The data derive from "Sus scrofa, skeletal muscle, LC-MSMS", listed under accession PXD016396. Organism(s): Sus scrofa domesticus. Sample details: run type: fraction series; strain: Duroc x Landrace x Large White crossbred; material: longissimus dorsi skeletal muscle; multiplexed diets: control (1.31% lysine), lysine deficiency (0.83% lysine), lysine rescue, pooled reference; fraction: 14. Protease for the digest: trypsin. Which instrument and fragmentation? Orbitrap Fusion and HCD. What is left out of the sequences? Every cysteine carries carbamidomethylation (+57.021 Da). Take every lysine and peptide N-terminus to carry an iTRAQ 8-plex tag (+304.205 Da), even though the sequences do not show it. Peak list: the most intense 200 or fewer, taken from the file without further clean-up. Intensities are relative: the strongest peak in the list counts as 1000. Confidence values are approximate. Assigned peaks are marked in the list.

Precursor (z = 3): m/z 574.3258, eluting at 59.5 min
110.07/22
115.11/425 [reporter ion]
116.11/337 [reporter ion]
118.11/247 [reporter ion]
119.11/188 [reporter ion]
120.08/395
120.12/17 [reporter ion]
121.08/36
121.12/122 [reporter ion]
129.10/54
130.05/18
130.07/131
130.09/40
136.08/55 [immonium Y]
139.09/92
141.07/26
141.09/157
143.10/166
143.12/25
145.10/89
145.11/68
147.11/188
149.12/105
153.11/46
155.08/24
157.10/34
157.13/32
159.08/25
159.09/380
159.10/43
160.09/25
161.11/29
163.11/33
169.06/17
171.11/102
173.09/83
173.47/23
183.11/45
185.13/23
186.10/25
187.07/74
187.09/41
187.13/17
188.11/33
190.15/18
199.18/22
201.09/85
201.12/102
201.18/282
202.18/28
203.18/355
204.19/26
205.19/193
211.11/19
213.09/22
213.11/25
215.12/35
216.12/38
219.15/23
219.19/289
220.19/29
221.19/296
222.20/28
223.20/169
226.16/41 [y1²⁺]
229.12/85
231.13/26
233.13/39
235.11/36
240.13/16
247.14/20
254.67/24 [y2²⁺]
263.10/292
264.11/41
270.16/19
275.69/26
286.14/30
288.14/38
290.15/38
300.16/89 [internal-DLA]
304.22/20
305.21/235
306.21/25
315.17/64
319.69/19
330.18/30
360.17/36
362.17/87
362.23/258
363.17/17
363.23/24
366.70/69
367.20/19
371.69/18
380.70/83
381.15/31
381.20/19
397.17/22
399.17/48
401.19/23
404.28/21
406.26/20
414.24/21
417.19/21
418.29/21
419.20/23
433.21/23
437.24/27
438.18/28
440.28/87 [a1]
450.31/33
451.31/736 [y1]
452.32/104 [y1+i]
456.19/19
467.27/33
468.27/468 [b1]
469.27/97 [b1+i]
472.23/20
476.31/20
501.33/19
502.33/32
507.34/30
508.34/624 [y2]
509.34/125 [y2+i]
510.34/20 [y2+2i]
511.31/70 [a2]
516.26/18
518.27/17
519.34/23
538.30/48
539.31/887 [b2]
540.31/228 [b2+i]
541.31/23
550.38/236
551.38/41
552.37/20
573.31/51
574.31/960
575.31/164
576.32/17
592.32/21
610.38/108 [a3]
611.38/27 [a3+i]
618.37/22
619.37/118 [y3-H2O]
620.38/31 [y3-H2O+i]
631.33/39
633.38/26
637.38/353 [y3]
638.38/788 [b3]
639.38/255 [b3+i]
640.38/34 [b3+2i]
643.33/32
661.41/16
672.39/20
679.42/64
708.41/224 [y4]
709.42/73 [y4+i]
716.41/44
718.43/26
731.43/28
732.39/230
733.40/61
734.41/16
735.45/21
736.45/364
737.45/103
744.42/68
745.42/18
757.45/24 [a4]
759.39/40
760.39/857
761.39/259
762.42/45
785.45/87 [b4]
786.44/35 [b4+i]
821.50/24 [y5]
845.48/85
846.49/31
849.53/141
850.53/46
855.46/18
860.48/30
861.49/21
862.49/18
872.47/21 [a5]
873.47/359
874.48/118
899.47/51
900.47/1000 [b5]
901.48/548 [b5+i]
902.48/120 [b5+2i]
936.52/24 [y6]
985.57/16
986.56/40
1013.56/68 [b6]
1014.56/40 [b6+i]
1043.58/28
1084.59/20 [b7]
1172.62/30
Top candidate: YAVFDLAEGK
Match probability: 0.99
Close rivals: -
Precursor error: -5.9 ppm
Share of listed intensity explained: 43%
Backbone bonds with an ion: 9 of 9
Observed mass: 1719.956 Da
Order not fixed by the main ion series: none